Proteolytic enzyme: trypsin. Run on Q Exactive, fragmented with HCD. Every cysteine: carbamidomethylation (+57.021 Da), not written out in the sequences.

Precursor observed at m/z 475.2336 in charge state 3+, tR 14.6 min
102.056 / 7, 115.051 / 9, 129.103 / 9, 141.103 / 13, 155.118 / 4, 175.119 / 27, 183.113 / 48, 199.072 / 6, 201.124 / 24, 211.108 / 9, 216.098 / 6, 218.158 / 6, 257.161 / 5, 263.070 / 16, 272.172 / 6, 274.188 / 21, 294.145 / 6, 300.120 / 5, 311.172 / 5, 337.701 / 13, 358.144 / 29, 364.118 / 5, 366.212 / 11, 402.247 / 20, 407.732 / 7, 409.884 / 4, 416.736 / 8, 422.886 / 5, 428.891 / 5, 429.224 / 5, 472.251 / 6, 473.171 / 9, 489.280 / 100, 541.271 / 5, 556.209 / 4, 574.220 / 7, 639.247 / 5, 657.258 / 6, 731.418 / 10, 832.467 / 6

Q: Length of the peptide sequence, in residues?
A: It has 11 residues.

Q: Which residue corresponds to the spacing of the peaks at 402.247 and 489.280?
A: The gap comes to 87.033. The residue that fits is serine (S), residue mass 87.032.

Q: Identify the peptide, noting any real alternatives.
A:
- EVM(ox)DTTK(gg)SQVR, probability 99%

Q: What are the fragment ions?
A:
mz,ion
175.119,y1
274.188,y2
402.247,y3
489.280,y4
731.418,y5
366.212,y5^2
832.467,y6
416.736,y6^2
257.161,y2-NH3
472.251,y4-NH3
407.732,y6-H2O^2
211.108,b2-H2O
358.144,b3-H2O
473.171,b4-H2O
574.220,b5-H2O
102.056,a1
201.124,a2
216.098,int(SQ)
263.070,int(M(ox)D)
364.118,int(M(ox)DT)

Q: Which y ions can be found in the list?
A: y1, y2, y3, y4, y5 and y6.